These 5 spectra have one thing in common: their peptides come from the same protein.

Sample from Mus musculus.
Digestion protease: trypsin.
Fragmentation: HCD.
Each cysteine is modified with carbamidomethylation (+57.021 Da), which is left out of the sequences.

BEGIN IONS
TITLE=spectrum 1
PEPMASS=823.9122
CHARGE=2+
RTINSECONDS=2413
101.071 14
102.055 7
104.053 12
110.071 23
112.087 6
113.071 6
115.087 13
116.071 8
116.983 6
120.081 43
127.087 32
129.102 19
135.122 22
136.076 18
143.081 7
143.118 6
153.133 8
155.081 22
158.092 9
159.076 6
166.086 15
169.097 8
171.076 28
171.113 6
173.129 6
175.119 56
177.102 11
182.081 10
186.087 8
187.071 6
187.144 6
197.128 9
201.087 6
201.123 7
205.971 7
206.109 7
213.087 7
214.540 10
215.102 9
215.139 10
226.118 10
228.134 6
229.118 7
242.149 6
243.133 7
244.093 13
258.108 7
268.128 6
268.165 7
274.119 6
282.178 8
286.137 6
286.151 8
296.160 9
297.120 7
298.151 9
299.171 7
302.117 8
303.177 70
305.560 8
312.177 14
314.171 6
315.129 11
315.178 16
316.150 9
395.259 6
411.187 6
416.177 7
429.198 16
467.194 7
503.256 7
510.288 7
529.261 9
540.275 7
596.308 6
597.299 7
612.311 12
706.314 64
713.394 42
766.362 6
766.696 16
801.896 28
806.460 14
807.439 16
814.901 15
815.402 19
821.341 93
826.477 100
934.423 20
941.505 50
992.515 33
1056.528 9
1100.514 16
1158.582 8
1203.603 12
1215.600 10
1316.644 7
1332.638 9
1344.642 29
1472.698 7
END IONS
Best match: TGREFDDLPLAEQR
Conf.: 99%
Interpreted peaks:
101.071  imm. Q
102.055  imm. E
112.087  imm. R-NH3
120.081  imm. F
158.092  y1-NH3
159.076  b2
175.119  y1
201.087  int AE
201.123  int DL-CO
229.118  int DL
258.108  int EQ
286.151  y2-NH3
296.160  int LAE-H2O
298.151  b3-NH3
303.177  y2
314.171  int LAE
315.178  b3
503.256  y4
706.314  b6
713.394  y6
814.901  precursor-H2O^2
815.402  precursor-NH3^2
821.341  b7
826.477  y7
934.423  b8
941.505  y8
1056.528  y9
1203.603  y10
1215.600  b11
1316.644  a12
1332.638  y11
1344.642  b12
1472.698  b13

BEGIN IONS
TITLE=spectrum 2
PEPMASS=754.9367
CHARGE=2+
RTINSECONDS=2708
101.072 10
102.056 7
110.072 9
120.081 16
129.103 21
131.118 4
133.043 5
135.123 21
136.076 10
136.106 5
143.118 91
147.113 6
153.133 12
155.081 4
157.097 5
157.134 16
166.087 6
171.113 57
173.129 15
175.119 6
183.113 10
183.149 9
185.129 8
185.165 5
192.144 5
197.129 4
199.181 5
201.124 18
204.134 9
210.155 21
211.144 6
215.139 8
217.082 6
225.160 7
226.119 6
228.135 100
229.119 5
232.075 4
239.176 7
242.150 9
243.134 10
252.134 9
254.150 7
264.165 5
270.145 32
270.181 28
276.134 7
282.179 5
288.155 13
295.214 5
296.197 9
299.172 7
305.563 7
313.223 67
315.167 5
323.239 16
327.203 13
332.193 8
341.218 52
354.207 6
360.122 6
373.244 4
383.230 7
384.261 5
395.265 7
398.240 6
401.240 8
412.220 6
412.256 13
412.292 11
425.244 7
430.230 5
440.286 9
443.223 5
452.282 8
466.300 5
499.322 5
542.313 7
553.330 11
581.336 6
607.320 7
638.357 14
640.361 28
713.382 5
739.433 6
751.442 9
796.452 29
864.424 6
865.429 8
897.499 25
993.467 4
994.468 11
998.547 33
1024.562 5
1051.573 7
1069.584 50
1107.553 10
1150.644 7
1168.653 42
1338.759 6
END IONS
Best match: AVGIVATTGVSTEIGK(+6)
Conf.: 99%
Interpreted peaks:
102.056  imm. E
129.103  int VG-CO
135.123  y1-H2O
136.106  y1-NH3
143.118  a2
153.133  y1
157.097  int VG
171.113  b2
192.144  y2-H2O
210.155  y2
215.139  int EI-CO
228.135  b3
243.134  int EI
270.145  int VST-H2O
270.181  int VGI
288.155  int VST
313.223  a4
323.239  y3
341.218  b4
412.292  a5
440.286  b5
452.282  y4
553.330  y5
640.361  y6
739.433  y7
796.452  y8
897.499  y9
998.547  y10
1051.573  y11-H2O
1069.584  y11
1150.644  y12-H2O
1168.653  y12
1338.759  y14

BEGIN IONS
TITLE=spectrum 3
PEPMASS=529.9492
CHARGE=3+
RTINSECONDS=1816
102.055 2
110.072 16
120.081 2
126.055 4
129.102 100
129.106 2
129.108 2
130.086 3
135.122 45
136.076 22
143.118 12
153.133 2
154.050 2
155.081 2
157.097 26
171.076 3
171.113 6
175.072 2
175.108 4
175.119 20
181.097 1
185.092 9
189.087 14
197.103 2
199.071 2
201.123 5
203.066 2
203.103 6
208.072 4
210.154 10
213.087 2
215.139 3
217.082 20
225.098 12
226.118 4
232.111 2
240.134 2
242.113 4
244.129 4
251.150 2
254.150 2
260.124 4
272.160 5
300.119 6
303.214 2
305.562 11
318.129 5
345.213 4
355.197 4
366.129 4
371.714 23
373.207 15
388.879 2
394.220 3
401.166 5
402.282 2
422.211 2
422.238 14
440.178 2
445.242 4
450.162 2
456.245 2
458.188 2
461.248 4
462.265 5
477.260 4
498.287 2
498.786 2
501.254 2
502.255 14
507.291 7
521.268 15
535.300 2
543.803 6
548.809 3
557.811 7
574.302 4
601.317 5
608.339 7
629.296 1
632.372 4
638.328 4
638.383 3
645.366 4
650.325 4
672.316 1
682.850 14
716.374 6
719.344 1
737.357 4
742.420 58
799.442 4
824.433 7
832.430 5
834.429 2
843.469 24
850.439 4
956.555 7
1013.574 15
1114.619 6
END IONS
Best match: GVSETTGLTPDQVKR
Conf.: 99%
Interpreted peaks:
102.055  imm. E
129.102  a2
143.118  int GL-CO
157.097  b2
171.113  int GL
175.108  int TT-CO
175.119  y1
185.092  int PD-CO
189.087  int SE-CO
199.071  int SE-H2O
203.103  int TT
213.087  int PD
215.139  int LT
217.082  int SE
226.118  b3-H2O
242.113  int TTG-H2O
244.129  b3
254.150  int TGL-H2O
260.124  int TTG
272.160  int TGL
300.119  int SET-H2O
303.214  y2
318.129  int SET
371.714  y6^2
373.207  int TTGL
402.282  y3
422.238  y7^2
498.287  y9-H2O^2
498.786  y9-H2O^2 13C
507.291  y9^2
548.809  y10-H2O^2
557.811  y10^2
608.339  y11^2
645.366  y5
716.374  y13^2
742.420  y6
843.469  y7
956.555  y8
1013.574  y9
1114.619  y10

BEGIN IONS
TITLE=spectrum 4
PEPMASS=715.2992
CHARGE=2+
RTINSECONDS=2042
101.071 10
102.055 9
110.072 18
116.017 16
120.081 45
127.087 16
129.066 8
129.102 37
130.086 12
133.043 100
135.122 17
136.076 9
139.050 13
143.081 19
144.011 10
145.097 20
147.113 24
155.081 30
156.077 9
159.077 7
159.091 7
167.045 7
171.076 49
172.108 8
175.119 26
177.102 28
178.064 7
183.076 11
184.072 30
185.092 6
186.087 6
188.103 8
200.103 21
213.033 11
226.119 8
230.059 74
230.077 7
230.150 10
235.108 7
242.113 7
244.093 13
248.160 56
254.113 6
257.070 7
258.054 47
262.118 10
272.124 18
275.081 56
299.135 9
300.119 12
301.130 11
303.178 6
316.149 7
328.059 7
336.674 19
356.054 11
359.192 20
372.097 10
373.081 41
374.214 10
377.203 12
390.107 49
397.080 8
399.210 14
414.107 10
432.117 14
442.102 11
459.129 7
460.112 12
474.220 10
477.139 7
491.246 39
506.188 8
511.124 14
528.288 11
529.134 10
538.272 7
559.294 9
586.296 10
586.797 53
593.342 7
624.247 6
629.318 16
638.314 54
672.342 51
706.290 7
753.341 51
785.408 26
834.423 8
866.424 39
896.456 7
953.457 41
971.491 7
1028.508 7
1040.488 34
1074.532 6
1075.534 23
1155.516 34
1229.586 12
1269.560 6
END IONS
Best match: CNDSSLDFNETK
Conf.: 99%
Interpreted peaks:
102.055  imm. E
120.081  imm. F
129.102  y1-H2O
130.086  y1-NH3
133.043  a1
147.113  y1
230.077  int ND
230.150  y2-H2O
244.093  int NE
248.160  y2
257.070  b2-H2O
258.054  b2-NH3
262.118  int FN
275.081  b2
316.149  int SLD
359.192  y3-H2O
372.097  b3-H2O
373.081  b3-NH3
377.203  y3
390.107  b3
459.129  b4-H2O
460.112  b4-NH3
474.220  y4-NH3
477.139  b4
491.246  y4
506.188  int DFNE
638.314  y5
706.290  precursor-H2O^2
753.341  y6
866.424  y7
953.457  y8
1040.488  y9
1155.516  y10
1269.560  y11

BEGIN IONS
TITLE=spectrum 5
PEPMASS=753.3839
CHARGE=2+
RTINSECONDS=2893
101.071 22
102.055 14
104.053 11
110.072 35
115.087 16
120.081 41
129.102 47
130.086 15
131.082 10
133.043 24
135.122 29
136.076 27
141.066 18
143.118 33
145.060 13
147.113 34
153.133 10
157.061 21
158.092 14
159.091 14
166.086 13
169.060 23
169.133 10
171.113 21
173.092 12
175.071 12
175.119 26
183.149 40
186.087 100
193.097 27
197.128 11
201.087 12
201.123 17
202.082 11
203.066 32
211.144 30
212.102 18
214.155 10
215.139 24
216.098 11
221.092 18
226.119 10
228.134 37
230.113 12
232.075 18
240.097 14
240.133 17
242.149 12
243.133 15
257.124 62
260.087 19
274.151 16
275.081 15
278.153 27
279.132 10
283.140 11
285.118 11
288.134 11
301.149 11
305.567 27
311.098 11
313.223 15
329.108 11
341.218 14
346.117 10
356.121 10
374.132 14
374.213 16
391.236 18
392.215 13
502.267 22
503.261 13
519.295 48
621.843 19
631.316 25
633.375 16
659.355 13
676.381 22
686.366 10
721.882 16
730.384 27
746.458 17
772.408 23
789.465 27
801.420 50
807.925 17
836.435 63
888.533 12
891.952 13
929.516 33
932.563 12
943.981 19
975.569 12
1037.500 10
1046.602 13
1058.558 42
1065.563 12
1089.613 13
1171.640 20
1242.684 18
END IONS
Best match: ANACNSVIR(cit)QLMK
Conf.: 90%
Interpreted peaks:
101.071  imm. Q
104.053  imm. M
129.102  y1-H2O
130.086  y1-NH3
133.043  imm. C(cam)
147.113  y1
158.092  a2
169.060  b2-NH3
186.087  b2
240.097  b3-NH3
257.124  b3
278.153  y2
283.140  int NSV-H2O
301.149  int NSV
346.117  int NAC
374.213  y3-NH3
391.236  y3
502.267  y4-NH3
519.295  y4
659.355  y5-NH3
676.381  y5
789.465  y6
888.533  y7
975.569  y8
1089.613  y9

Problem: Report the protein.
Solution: Sarcoplasmic/endoplasmic reticulum calcium ATPase 1 (Atp2a1, Q8R429).

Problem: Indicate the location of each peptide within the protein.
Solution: GVSETTGLTPDQVKR (17-31), AVGIVATTGVSTEIGK (219-234), CNDSSLDFNETK (420-431), ANACNSVIRQLMK (468-480), TGREFDDLPLAEQR (654-667).

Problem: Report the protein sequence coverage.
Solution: A total of 70 of 994 residues (7%).